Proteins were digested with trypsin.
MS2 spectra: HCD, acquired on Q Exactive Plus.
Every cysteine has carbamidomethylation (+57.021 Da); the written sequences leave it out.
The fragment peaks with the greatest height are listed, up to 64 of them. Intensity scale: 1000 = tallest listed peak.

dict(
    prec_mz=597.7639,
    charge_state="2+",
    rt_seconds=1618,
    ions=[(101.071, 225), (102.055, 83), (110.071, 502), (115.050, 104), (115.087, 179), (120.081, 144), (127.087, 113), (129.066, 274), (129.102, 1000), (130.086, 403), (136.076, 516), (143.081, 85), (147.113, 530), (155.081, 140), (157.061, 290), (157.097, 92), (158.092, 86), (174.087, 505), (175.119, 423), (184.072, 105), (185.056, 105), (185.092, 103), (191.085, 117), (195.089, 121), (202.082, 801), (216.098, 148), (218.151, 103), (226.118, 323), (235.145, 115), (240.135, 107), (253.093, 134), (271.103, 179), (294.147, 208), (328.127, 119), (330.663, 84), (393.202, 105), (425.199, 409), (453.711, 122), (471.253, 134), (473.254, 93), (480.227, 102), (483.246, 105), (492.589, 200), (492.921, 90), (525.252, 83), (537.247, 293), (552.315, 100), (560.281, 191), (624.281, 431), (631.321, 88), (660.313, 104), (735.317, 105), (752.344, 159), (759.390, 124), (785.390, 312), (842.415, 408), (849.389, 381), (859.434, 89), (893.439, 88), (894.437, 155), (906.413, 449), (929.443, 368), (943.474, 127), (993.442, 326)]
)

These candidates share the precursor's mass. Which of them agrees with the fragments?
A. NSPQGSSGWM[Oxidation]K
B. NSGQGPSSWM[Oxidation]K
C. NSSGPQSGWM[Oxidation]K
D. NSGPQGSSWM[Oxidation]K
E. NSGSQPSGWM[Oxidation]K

It is C, NSSGPQSGWM[Oxidation]K. b and y ions with a match: 7 for A, 5 for B, 12 for C, 5 for D and 9 for E.

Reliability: 0.99
Identified fragments: 101.071 (immonium Q); 127.087 (int(GP-CO)); 129.102 (y1-H2O); 130.086 (y1-NH3); 147.113 (y1); 155.081 (int(GP)); 174.087 (a2); 184.072 (b2-H2O); 185.056 (b2-NH3); 202.082 (b2); 216.098 (int(QS)); 226.118 (int(PQ)); 271.103 (b3-H2O); 294.147 (y2); 328.127 (b4-H2O); 393.202 (y7-CH4SO++); 425.199 (y7++); 453.711 (y8++); 473.254 (y4-CH4SO); 480.227 (y3); 537.247 (y4); 560.281 (y5-CH4SO); 624.281 (y5); 735.317 (y6-NH3); 752.344 (y6); 785.390 (y7-CH4SO); 842.415 (y8-CH4SO); 849.389 (y7); 906.413 (y8); 929.443 (y9-CH4SO); 993.442 (y9)